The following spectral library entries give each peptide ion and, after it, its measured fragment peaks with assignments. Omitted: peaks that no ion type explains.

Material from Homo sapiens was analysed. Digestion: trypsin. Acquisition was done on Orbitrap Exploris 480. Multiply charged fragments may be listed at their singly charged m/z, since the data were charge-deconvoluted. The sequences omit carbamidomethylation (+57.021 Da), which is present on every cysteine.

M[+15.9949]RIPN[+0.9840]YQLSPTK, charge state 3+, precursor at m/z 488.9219
157.097 10 internal-SP-CO
167.082 9 internal-SP-H2O
171.113 10 internal-PT-CO
181.097 12 internal-PT-H2O
185.092 12 internal-SP
199.108 10 internal-PT
201.123 26 internal-LS
213.087 27 internal-PN[+0.9840]
230.150 10 y2-H2O
248.161 19 y2
292.129 11 internal-YQ
304.144 24 b2
315.158 15 b5^2
345.213 100 y3
353.230 15 b3-CH4SO
389.237 21 a3
414.235 11 y4-H2O
417.228 87 b3
432.245 88 y4
527.321 11 y5-H2O
545.329 77 y5
565.309 32 b5-CH4SO
629.308 88 b5
655.378 14 y6-H2O
656.362 67 y6-NH3
673.390 56 y6
728.373 15 b6-CH4SO
792.371 49 b6
836.451 15 y7
920.430 15 b7
Estimated probability: 95%

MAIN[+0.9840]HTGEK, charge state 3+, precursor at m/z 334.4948
110.071 10 Imm-H
129.102 25 y1-H2O
130.069 25 y2-NH3^2
130.086 19 y1-NH3
141.066 3 internal-TG-H2O
147.113 28 y1
157.134 100 internal-AI-CO
159.077 3 internal-TG
175.090 39 a2
185.129 10 internal-AI
203.085 10 b2
225.098 12 internal-N[+0.9840]H-CO
239.114 3 internal-HT
253.093 4 internal-N[+0.9840]H
258.145 3 y2-H2O
286.145 11 y5^2
336.130 4 internal-N[+0.9840]HT-H2O
343.659 19 y6^2
354.141 7 internal-N[+0.9840]HT
366.177 3 internal-IN[+0.9840]H
391.195 7 y7-H2O^2
400.202 10 y7^2
411.162 3 internal-N[+0.9840]HTG
425.178 3 internal-HTGE
426.715 3 y8-H2O^2
434.225 35 y4
435.720 3 y8^2
553.272 6 y5-H2O
571.284 22 y5
668.300 24 y6-H2O
686.310 83 y6
799.394 3 y7
Estimated probability: 99%